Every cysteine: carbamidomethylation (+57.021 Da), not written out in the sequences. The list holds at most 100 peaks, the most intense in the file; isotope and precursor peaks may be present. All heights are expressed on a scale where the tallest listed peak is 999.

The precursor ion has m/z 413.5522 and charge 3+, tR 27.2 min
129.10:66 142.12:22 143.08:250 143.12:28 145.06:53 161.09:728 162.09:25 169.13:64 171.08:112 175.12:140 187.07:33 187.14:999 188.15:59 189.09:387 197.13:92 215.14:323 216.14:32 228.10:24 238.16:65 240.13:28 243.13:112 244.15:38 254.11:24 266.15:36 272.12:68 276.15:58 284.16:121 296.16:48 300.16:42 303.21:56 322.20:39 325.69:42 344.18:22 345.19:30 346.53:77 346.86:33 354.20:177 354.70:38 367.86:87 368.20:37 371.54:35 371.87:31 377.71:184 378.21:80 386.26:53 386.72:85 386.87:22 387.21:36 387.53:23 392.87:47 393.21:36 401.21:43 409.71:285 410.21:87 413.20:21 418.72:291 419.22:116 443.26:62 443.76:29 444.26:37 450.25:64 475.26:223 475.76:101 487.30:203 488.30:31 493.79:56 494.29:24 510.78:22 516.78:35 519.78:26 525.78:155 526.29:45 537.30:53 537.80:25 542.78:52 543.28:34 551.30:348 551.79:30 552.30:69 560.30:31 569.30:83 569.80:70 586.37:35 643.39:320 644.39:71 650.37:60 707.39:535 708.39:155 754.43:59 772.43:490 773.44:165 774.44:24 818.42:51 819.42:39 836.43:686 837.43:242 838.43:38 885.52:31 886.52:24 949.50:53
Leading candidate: TSTIEGVTM(ox)KR
Chance of being right: 99%
Formula: C50H91N15O19S; Calculated mass: 1237.6336 Da; Precursor mass error: +0.9 ppm; Share of listed intensity explained: 82%; Protein match: Secretory-abundant heat soluble protein 2 (SAHS2, J7MAN2); Location: 158-168; Measured neutral mass: 1237.635 Da
Peaks accounted for: 187.14 [int(TI-28)], 161.09 [a2], 836.43 [y7], 707.39 [y6], 772.43 [y7-64], 189.09 [b2], 551.30 [y4], 215.14 [int(TI)], 643.39 [y6-64], 418.72 [y7(2+)], 409.71 [y7-18(2+)], 837.43 [y7 13C], 475.26 [y8(2+)], 487.30 [y4-64], 354.20 [y6(2+)], 773.44 [y7-64 13C], 708.39 [y6 13C], 525.78 [y9(2+)], 175.12 [y1], 419.22 [y7(2+) 13C], 171.08 [b2-18], 243.13 [int(IE)], 475.76 [y8(2+) 13C], 197.13 [int(TI-18)], 410.21 [y7-18(2+) 13C], 386.72 [y7-64(2+)], 569.30 [y10(2+)], 644.39 [y6-64 13C], 569.80 [y10(2+) 13C], 552.30 [y4 13C], 272.12 [b3-18], 450.25 [y3], 443.26 [y8-64(2+)], 650.37 [y5], 188.15 [int(TI-28) 13C], 276.15 [y4(2+)], 303.21 [y2], 949.50 [y8], 537.30 [y10-64(2+)], 818.42 [y7-18], 526.29 [y9(2+) 13C], 401.21 [int(TIEG)], 300.16 [int(IEG)], 325.69 [y5(2+)], 322.20 [y6-64(2+)], 354.70 [y6(2+) 13C], 838.43 [y7 13C2], 244.15 [y4-64(2+)], 586.37 [y5-64], 516.78 [y9-18(2+)], 187.07 [int(EG)], 216.14 [int(TI) 13C], 560.30 [y10-18(2+)], 885.52 [y8-64], 345.19 [y6-18(2+)], 443.76 [y8-64(2+) 13C], 537.80 [y10-64(2+) 13C], 162.09 [a2 13C], 886.52 [y8-64 13C], 774.44 [y7-64 13C2], 344.18 [int(TIE)]

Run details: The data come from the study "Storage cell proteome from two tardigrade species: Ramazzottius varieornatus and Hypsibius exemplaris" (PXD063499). The study's record names Ramazzottius varieornatus and Hypsibius exemplaris. Recorded for this sample: material: storage cells; treatment: starved 48 h. Digest: trypsin. The fragmentation method was HCD, and the measurements were made on Orbitrap Exploris 480.